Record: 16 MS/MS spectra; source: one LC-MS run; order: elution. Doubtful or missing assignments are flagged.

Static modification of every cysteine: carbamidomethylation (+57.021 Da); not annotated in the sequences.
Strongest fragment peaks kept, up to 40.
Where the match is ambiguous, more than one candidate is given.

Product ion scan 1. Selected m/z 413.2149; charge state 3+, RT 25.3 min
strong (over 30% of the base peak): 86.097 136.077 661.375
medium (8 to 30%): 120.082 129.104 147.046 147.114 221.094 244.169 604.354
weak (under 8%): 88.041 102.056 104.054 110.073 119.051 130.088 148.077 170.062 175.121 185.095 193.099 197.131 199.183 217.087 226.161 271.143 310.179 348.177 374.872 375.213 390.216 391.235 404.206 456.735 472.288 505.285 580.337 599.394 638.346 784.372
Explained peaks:
mz,ion
147.11,y1+
310.18,y2+
456.74,y7++
129.10,y1-H2O+
130.09,y1-NH3+
391.24,y3-H2O+
88.04,a1+
185.10,a2+
86.10,immonium L/I
102.06,immonium E
104.05,immonium M
136.08,immonium Y
Candidate sequences: {"DPLKMDEVYK": "40%"}

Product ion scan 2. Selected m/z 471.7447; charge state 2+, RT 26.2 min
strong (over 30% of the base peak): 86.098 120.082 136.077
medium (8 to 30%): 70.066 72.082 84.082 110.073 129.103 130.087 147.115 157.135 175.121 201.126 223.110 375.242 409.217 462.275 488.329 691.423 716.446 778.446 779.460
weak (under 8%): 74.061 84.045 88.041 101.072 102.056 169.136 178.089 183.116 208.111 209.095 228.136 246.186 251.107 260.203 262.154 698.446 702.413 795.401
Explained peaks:
mz,ion
175.12,y1+
795.40,y7+
74.06,immonium T
86.10,immonium L/I
88.04,immonium D
120.08,immonium F
136.08,immonium Y
Candidate sequences: {"FGTADLYR": "25%"}

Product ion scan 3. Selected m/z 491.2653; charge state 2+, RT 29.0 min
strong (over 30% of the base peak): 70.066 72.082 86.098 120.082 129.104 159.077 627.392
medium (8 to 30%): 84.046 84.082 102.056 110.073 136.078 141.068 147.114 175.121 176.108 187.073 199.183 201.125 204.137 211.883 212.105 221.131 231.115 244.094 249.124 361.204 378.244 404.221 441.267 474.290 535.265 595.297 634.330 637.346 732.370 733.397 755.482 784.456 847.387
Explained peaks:
mz,ion
147.11,y1+
204.14,y2+
404.22,y4+
535.27,y5+
634.33,y6+
733.40,y7+
249.12,b2+
129.10,y1-H2O+
231.12,b2-H2O+
221.13,a2+
72.08,immonium V
84.05,immonium E-H2O
84.08,immonium K-NH3
102.06,immonium E
120.08,immonium F
Candidate sequences: {"FTVVMAEGK": "95%"}
Cleavage: one end was not made by the enzyme

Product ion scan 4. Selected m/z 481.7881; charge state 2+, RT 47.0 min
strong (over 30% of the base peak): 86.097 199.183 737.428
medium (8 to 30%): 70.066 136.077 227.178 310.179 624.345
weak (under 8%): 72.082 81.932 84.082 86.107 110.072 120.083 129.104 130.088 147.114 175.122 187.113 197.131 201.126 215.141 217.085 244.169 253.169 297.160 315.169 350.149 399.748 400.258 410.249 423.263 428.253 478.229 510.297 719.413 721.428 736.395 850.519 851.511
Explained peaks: -
Candidate sequences: unidentified

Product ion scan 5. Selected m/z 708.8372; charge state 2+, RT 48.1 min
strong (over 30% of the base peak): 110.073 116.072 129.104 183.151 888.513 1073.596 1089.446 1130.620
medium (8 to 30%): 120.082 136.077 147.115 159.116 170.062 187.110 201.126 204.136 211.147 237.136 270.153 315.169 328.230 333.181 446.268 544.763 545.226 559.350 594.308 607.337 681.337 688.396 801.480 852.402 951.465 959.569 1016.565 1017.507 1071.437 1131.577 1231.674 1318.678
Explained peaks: -
Candidate sequences: unknown

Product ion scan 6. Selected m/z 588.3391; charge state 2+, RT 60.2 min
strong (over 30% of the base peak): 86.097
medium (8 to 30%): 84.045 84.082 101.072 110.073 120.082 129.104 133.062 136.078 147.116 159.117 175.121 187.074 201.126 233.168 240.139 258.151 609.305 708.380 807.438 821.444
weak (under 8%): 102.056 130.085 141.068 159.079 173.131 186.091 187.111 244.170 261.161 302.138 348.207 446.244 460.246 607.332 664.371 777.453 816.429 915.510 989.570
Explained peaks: -
Candidate sequences: unassigned

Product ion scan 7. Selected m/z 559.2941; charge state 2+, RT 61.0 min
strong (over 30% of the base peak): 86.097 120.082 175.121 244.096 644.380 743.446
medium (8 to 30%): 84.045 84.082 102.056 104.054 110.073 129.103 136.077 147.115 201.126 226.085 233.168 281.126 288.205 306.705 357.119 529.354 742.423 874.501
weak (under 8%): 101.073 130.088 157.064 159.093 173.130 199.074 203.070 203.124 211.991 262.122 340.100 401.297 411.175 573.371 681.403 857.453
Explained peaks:
mz,ion
175.12,y1+
288.21,y2+
401.30,y3+
529.35,y4+
644.38,y5+
743.45,y6+
874.50,y7+
244.10,b2+
857.45,y7-NH3+
226.09,b2-H2O+
102.06,a1+
84.05,immonium E-H2O
86.10,immonium L/I
101.07,immonium Q
104.05,immonium M
Candidate sequences: {"ENMVDQLLR": "99%"}
Cleavage: one end was not made by the enzyme

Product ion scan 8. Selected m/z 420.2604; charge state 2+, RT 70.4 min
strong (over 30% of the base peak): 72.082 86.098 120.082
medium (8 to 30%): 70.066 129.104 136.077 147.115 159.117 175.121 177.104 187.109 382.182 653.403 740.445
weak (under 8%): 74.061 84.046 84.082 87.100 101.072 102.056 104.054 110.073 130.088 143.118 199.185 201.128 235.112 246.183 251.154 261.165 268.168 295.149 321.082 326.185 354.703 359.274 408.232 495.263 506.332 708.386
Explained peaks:
mz,ion
147.12,y1+
246.18,y2+
359.27,y3+
506.33,y4+
653.40,y5+
740.45,y6+
187.11,b2+
129.10,y1-H2O+
130.09,y1-NH3+
159.12,a2+
295.15,internal FF
382.18,internal SFF
408.23,internal FFL
495.26,internal SFFL
72.08,immonium V
84.08,immonium K-NH3
86.10,immonium L/I
120.08,immonium F
87.10,immonium L/I iso1
Candidate sequences: {"VSFFLVK": "98%"}
Cleavage: one end was not made by the enzyme

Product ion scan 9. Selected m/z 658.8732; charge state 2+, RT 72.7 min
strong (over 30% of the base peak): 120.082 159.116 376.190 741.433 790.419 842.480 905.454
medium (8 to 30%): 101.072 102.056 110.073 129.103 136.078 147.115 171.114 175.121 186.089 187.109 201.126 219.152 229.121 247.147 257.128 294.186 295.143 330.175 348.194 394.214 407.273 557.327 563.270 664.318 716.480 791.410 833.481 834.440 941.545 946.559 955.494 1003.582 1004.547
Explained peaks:
mz,ion
175.12,y1+
741.43,y7+
842.48,y8+
941.55,y9+
229.12,b2+
376.19,b3+
201.13,a2+
348.19,a3+
171.11,internal LG
219.15,internal FV-CO
247.15,internal FV
120.08,immonium F
Candidate sequences: {"LDFVTPTPLGTR": "90%"}
Cleavage: one end was not made by the enzyme

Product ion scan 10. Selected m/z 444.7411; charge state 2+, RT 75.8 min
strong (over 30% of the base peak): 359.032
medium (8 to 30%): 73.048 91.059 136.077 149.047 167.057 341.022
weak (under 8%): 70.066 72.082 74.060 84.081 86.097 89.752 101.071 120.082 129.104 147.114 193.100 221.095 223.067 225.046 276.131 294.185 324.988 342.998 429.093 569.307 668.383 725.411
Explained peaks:
mz,ion
147.11,y1+
294.19,y2+
569.31,y4+
668.38,y5+
725.41,y6+
221.10,b2+
129.10,y1-H2O+
193.10,a2+
72.08,immonium V
84.08,immonium K-NH3
101.07,immonium Q
120.08,immonium F
136.08,immonium Y
Candidate sequences: {"YGVFQFK": "85%"}
Cleavage: one end was not made by the enzyme

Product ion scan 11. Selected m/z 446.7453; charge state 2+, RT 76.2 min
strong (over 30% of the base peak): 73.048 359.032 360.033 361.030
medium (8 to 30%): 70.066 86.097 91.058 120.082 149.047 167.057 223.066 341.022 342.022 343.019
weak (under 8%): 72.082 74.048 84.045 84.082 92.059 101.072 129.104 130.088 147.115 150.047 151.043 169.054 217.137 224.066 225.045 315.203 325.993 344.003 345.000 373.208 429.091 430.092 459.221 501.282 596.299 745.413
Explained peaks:
mz,ion
147.12,y1+
315.20,y3+
501.28,y4+
745.41,y6+
373.21,y6++
129.10,y1-H2O+
130.09,y1-NH3+
217.14,a2+
70.07,immonium P
84.08,immonium K-NH3
120.08,immonium F
Candidate sequences: {"FPFWPAK": "70%"}

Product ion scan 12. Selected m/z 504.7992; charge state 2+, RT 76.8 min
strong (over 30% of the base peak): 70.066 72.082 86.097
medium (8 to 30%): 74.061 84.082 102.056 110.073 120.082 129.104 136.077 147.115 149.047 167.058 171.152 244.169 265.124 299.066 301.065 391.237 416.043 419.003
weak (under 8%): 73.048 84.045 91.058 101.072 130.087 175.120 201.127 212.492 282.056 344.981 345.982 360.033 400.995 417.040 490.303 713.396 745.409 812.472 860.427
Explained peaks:
mz,ion
147.12,y1+
244.17,y2+
391.24,y3+
490.30,y4+
130.09,y1-NH3+
102.06,a1+
70.07,immonium P
72.08,immonium V
84.05,immonium E-H2O
84.08,immonium K-NH3
86.10,immonium L/I
120.08,immonium F
136.08,immonium Y
Candidate sequences: {"EYLIVFPK": "60%"}

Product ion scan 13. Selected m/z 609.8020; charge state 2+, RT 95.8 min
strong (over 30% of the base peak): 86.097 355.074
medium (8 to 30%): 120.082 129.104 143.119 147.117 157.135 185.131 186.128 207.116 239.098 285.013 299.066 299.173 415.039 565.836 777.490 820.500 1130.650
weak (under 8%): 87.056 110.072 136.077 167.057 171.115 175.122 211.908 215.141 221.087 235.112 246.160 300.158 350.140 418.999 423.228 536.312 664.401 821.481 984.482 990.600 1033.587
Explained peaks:
mz,ion
175.12,y1+
246.16,y2+
235.11,b2+
350.14,b3+
207.12,a2+
86.10,immonium L/I
120.08,immonium F
Candidate sequences: {"SFDFFLTDAR": "45%"}

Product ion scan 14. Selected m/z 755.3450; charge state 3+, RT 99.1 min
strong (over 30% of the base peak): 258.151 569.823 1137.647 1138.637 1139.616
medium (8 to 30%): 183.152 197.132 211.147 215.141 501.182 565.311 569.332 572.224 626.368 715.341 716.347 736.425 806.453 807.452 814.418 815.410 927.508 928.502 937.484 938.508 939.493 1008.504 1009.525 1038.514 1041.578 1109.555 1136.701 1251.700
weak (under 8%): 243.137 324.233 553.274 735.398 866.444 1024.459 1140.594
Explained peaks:
mz,ion
866.44,y7+
Candidate sequences: {"QSSSEVGYDAMAGDFVNMVEK": "55%"}

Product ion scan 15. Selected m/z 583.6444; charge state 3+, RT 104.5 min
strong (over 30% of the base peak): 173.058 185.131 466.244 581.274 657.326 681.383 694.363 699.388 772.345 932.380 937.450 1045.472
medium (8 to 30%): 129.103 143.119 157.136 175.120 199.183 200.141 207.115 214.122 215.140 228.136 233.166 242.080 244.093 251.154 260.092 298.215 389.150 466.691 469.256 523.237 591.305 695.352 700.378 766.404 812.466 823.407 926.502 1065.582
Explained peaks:
mz,ion
175.12,y1+
466.24,y4+
581.27,y5+
694.36,y6+
823.41,y7+
937.45,y8+
251.15,b2+
699.39,b6+
812.47,b7+
926.50,b8+
681.38,b6-H2O+
242.08,internal DSG-H2O
260.09,internal DSG
Candidate sequences: {"LHISTFINELDSGFR": "99%"}
Cleavage: one end was not made by the enzyme

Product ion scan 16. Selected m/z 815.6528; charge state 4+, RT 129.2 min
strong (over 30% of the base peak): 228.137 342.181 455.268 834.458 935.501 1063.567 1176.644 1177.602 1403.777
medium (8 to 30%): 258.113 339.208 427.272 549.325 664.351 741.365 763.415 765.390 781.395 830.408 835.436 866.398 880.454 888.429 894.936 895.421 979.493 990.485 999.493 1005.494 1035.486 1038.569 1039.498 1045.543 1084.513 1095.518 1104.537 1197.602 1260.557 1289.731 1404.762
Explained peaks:
mz,ion
1084.51,y8+
1197.60,y9+
830.41,y13++
999.49,y16++
741.37,b6+
888.43,b7+
1260.56,b10+
990.49,y16-H2O++
Candidate sequences: {"RNLQDNFQEDPIQMSMIIYSCLKEER as its M+2 isotope": "60%"}

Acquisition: Sample origin: Homo sapiens. Conditions of this sample: strain: HK-2; material: cells. The digestion used trypsin. The instrument was Q Exactive, and the fragmentation method was HCD.